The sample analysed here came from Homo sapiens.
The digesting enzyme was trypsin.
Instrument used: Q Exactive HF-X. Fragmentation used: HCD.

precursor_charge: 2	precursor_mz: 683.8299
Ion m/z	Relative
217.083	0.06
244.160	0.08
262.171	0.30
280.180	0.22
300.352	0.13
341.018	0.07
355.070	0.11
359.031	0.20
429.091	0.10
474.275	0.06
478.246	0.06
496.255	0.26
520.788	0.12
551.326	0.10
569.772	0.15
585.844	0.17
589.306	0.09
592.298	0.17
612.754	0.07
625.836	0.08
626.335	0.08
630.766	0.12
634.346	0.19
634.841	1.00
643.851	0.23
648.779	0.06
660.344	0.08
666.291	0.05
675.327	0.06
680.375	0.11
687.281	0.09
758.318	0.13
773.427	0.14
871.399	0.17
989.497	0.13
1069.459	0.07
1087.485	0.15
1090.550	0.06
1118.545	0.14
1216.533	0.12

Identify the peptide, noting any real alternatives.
{"IDR[+6.0201]T[+79.9663]DAISEEK[+4.0251]": "almost certain"}

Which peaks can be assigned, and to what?
217.083	internal SE
262.171	y2-H2O
280.180	y2
474.275	b4-H3PO4
478.246	y4-H2O
496.255	y4
520.788	y9-H3PO4^2
569.772	y9^2
589.306	b5-H3PO4
634.841	prec-H3PO4^2
660.344	b6-H3PO4
680.375	y6
687.281	b5
758.318	b6
773.427	b7-H3PO4
871.399	b7
989.497	b9-H3PO4
1069.459	b9-H2O
1087.485	b9
1118.545	b10-H3PO4